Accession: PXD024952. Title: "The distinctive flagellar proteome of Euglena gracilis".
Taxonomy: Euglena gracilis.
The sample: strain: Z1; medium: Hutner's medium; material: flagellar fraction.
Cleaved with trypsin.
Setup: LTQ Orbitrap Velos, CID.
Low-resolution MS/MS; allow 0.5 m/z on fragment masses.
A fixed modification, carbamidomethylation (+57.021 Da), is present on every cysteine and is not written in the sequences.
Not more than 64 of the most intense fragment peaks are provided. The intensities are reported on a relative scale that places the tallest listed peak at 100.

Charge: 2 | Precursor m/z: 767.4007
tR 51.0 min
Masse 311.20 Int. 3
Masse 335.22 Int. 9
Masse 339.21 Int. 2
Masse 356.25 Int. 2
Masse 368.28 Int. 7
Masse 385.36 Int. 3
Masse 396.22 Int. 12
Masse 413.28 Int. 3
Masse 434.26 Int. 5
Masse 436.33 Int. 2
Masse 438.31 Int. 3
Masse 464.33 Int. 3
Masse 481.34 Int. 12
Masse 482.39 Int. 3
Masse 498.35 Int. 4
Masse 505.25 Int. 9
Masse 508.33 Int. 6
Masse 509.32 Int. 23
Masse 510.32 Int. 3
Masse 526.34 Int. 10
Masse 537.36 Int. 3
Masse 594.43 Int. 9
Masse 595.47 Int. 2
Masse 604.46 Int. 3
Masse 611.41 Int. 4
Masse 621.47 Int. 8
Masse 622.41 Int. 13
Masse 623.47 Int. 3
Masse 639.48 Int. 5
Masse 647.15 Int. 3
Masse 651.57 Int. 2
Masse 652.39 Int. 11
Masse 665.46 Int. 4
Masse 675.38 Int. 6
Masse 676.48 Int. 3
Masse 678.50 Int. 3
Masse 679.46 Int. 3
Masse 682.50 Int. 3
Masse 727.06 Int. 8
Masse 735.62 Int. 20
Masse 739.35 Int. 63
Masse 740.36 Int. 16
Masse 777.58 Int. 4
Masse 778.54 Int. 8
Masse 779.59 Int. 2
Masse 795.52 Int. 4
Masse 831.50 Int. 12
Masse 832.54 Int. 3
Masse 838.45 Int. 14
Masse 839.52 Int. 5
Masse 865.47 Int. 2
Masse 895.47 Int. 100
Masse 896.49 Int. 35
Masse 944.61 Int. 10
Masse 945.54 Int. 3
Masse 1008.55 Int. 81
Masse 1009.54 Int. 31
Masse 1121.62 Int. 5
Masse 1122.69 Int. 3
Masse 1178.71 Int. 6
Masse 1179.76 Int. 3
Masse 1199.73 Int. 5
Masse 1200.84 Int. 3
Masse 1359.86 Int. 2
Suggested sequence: IGANGILGVSM[Oxidation]AVCR (confident)
PTMs: oxidation on M11; Calculated mass: 1532.7803 Da; Precursor error: +4.3 ppm; Bond coverage: 12 of 14; Measured neutral mass: 1532.787 Da; Residues the ladder does not order: I1-G2, A3-N4
Matched peaks:
895.47 y8
1008.55 y9
739.35 y6
896.49 y8 13C
1009.54 y9 13C
509.32 b6-NH3
740.36 y6 13C
838.45 y7
622.41 b7-NH3
396.22 b5-NH3
652.39 y5
526.34 b6
505.25 y4
335.22 y2
778.54 b9-NH3
621.47 b7-H2O
1178.71 y11
508.33 b6-H2O
839.52 y7 13C
639.48 b7
434.26 y3
1121.62 y10
1199.73 b13
795.52 b9
777.58 b9-H2O
498.35 a6
611.41 a7
682.50 y13²⁺
679.46 b8-NH3
413.28 b5
623.47 b7-NH3 13C
510.32 b6-NH3 13C
678.50 b8-H2O
1179.76 y11 13C
385.36 a5
1200.84 b13 13C
1122.69 y10 13C
339.21 b4-NH3
865.47 b10-NH3
356.25 b4
1359.86 b14
779.59 b9-NH3 13C